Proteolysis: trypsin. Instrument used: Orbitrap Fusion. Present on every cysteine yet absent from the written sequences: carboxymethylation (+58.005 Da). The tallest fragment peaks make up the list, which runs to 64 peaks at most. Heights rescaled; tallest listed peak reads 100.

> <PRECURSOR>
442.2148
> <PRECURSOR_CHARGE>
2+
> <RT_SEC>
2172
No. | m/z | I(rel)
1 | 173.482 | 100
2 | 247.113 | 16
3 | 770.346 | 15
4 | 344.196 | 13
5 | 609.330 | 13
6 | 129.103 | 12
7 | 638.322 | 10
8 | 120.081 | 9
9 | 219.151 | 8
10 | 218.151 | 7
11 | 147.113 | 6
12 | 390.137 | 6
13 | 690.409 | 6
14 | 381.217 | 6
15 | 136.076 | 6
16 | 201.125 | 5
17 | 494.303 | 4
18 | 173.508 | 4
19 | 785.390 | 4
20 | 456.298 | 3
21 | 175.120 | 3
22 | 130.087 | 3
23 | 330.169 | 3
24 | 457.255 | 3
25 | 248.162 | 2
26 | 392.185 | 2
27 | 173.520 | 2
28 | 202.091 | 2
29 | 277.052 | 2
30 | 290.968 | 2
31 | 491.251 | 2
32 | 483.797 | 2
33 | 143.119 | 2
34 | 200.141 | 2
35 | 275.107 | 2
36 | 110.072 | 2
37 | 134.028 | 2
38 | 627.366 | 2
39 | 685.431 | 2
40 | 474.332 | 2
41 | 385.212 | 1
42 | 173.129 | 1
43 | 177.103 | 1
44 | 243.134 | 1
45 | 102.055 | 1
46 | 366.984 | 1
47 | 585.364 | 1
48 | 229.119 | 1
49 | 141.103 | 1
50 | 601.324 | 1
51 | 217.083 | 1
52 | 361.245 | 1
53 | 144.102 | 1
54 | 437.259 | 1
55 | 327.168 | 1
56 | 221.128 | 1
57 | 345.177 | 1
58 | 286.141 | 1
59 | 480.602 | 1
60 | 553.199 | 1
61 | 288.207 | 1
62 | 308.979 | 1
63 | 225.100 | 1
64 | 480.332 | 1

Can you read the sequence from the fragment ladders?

Converting the precursor at m/z 442.2148 (2+) to neutral mass gives 882.415 Da.

With water plus a proton (19.018) as the starting point, the y ladder from the C-terminus reads:
y1 147.113: +128.095 = K
y2 218.151: +71.038 = A
y3 381.217: +163.066 = Y
y4 494.303: +113.086 = L/I
y5 609.330: +115.027 = D
y6 770.346: +161.016 = C(+58.01)
From the last y ion up to MH+: 113.08 = L/I

In the b series, reading runs from the N-terminus and begins at a proton (1.007):
b2 275.107: +274.100 = a mass that would fit C(+58.01) + L/I, or H + H
b3 390.137: +115.030 = D

LCDLYAK matches; calculated mass 882.416 Da. These steps cannot tell L from I.

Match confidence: high
Labelled peaks:
  247.113 a2
  770.346 y6
  609.330 y5
  129.103 y1-18
  218.151 y2
  147.113 y1
  390.137 b3
  381.217 y3
  136.076 Y immonium
  201.125 y2-17
  494.303 y4
  130.087 y1-17
  392.185 int DLY
  200.141 y2-18
  275.107 b2
  553.199 int CDLY